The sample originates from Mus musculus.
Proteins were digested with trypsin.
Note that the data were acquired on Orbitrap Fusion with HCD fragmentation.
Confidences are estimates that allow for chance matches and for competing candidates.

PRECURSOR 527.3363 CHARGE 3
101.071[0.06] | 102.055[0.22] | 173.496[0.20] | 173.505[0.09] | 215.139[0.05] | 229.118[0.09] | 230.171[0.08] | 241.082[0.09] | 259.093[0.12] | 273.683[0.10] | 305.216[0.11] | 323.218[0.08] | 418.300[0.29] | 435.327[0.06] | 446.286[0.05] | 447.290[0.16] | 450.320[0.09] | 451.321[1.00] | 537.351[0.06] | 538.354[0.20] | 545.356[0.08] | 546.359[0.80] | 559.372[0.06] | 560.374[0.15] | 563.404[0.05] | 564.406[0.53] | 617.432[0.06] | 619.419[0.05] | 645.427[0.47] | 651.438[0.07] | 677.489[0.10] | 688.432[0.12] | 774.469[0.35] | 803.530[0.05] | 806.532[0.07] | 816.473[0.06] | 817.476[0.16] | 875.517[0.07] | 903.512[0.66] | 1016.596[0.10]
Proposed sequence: [+304.2071]-LQVEELLK[+304.2071]
Assignment confidence: 50%
Also possible: [+304.2071]-LQVEEILK[+304.2071], 50%
Neutral mass: 1578.987 Da
Assignments (first sequence): 451.321 is y1; 564.406 is y2; 677.489 is y3; 806.532 is y4; 418.300 is b1; 546.359 is b2; 645.427 is b3; 774.469 is b4; 903.512 is b5; 1016.596 is b6; 617.432 is a3; 875.517 is a5; 229.118 is internal VE; 241.082 is internal EE-H2O; 259.093 is internal EE; 101.071 is Imm-Q; 102.055 is Imm-E; 305.216 is intact tag
Apparently also in the isolation window: [+304.2071]-AALQELLSK[+304.2071] (3+, m/z 527.67): 447.290 is b2; 538.354 is y2; 560.374 is b3; 651.438 is y3; 688.432 is b4; 817.476 is b5